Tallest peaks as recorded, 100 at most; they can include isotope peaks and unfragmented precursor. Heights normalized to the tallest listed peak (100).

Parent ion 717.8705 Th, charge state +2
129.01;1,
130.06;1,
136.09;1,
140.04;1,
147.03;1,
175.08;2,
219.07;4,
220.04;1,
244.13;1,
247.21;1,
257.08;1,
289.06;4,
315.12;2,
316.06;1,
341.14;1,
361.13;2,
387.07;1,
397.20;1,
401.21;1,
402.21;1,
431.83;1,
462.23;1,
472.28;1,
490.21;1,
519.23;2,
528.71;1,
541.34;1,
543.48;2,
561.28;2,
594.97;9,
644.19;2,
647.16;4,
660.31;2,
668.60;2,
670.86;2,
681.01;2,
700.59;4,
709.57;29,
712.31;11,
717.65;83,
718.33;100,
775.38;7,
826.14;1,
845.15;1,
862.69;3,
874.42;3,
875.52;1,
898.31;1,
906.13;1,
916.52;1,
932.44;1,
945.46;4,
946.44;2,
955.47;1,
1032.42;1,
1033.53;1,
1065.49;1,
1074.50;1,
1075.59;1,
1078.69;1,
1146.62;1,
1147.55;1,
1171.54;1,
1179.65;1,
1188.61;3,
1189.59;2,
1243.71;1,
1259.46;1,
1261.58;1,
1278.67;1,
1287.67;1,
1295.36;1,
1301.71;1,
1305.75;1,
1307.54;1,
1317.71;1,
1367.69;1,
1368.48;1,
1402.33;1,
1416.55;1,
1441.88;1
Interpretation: FVNEAVKQTENR [0.99]
Modifications: none
Chemical formula: C61H99N19O21
Monoisotopic mass: 1433.7263 Da
Backbone bonds with an ion: 9 of 11
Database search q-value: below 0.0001
Protein match: Rho guanine nucleotide exchange factor 11 (Arhgef11, Q68FM7)
Protein positions: 949-960
Assigned peaks: 175.08: y1, 289.06: y2, 519.23: y4, 647.16: y5, 775.38: y6, 874.42: y7, 945.46: y8, 1074.50: y9, 1188.61: y10, 594.97: y10^2, 247.21: b2, 361.13: b3, 490.21: b4, 561.28: b5, 660.31: b6, 916.52: b8, 1146.62: b10, 401.21: y3-NH3, 1171.54: y10-NH3, 472.28: b4-H2O, 219.07: a2, 462.23: a4, 875.52: y7 isotope, 946.44: y8 isotope, 1075.59: y9 isotope, 1147.55: b10 isotope, 1189.59: y10 isotope

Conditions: Species sampled: Mus musculus. Sample conditions: strain: Swiss; material: brain synaptic membrane fraction; time: postnatal day 15; extract: immunoprecipitation, on-bead tryptic digest. Peptides were produced with trypsin as the protease. Instrument = Orbitrap Fusion Lumos; fragmentation = HCD. Fragment masses are of low resolution, good to about 0.5 m/z.